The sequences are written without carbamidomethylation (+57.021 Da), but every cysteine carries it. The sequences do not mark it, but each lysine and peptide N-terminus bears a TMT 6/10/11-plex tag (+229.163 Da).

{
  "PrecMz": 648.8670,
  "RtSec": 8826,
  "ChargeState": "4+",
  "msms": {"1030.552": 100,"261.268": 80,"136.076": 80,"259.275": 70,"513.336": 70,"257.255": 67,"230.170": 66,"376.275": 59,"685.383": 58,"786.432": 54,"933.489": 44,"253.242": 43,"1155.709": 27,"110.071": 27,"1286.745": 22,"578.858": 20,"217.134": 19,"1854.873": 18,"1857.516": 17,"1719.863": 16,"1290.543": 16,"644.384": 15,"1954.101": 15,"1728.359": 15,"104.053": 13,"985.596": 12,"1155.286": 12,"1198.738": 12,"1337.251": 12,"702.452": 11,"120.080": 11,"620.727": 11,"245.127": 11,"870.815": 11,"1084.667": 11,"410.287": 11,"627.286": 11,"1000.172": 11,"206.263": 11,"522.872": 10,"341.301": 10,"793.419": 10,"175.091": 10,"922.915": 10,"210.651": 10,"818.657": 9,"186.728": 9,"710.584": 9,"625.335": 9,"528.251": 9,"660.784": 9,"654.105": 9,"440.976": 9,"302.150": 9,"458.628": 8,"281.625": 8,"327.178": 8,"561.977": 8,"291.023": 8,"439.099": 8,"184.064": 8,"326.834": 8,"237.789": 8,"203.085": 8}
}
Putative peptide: KDPSVVAMIYPFTGDHK, confident, 99%
Modified residues: only the fixed ones
Calculated monoisotopic mass: 2591.4390 Da
Precursor error: -0.0 ppm
Explained intensity: 51%
Bond coverage: 11 of 16
Protein: ATP-citrate synthase (MGAL_10B008351, A0A8B6DV70)
Protein positions: 508-524
Order not fixed by the main ion series: K1-D2, P3-V5, I9-Y10, G14-D15
Annotation: immonium M 104.053, immonium H 110.071, immonium F 120.080, immonium Y 136.076, internal AM-CO 175.091, internal AM 203.085, internal PF-CO 217.134, tag ion 230.170, internal PF 245.127, internal VAM 302.150, y1 376.275, y2 513.336, y4 685.383, b2 702.452, y5 786.432, y6 933.489, b5 985.596, y7 1030.552, b6 1084.667, b7 1155.709, b8 1286.745

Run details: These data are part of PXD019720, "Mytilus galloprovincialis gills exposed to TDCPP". Species: Mytilus galloprovincialis. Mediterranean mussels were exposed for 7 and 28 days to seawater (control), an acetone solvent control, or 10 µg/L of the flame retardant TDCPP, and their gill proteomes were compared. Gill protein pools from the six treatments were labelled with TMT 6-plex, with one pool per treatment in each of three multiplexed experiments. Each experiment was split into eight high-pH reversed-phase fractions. Experimental condition: run type: fraction series; material: gills; mixed conditions: control, solvent control (acetone) and TDCPP 10 µg/L at 7 and 28 days; extract: high pH reversed-phase peptide fraction; fraction: fraction 7. Proteolysis was carried out with trypsin. Source instrument: LTQ Orbitrap Elite.